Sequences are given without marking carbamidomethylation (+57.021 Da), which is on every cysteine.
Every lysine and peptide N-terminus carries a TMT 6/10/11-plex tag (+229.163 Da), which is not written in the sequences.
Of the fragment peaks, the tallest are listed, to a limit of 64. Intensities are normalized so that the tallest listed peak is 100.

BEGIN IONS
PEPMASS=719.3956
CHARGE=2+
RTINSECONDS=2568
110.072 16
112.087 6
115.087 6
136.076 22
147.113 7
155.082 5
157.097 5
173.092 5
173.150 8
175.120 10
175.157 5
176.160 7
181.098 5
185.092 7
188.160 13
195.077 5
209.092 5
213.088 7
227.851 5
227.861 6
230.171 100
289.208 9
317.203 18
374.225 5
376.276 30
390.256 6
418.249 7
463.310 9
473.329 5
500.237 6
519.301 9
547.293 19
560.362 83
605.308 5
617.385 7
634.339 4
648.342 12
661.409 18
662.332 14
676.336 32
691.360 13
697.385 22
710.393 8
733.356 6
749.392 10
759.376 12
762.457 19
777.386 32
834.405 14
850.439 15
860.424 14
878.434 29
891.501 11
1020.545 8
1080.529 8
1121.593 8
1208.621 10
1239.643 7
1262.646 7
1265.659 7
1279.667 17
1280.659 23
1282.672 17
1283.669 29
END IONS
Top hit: STEETTPSK, confident, 99%
PTMs: only the fixed ones | Elemental formula: C55[13C]8H106N12[15N]2O23 | Error: +0.1 ppm | Observed mass: 1436.777 Da
Labelled peaks: 376.276 -> y1; 463.310 -> y2; 560.362 -> y3; 661.409 -> y4; 762.457 -> y5; 891.501 -> y6; 1020.545 -> y7; 1121.593 -> y8; 317.203 -> b1; 418.249 -> b2; 547.293 -> b3; 676.336 -> b4; 777.386 -> b5; 878.434 -> b6; 759.376 -> b5-H2O; 860.424 -> b6-H2O; 289.208 -> a1; 390.256 -> a2; 519.301 -> a3; 648.342 -> a4; 749.392 -> a5; 850.439 -> a6; 710.393 -> p-H2O++; 157.097 -> int. PS-CO; 185.092 -> int. PS; 230.171 -> tag ion

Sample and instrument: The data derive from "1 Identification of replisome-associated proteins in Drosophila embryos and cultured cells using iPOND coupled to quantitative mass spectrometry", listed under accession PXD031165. The sample material stems from Drosophila melanogaster. Sample conditions: extract: iPOND streptavidin pull-down of EdU-labelled nascent chromatin; multiplexed conditions: EdU pulse and thymidine chase replicates. The peptides come from proteins digested with trypsin. Which fragmentation method? HCD.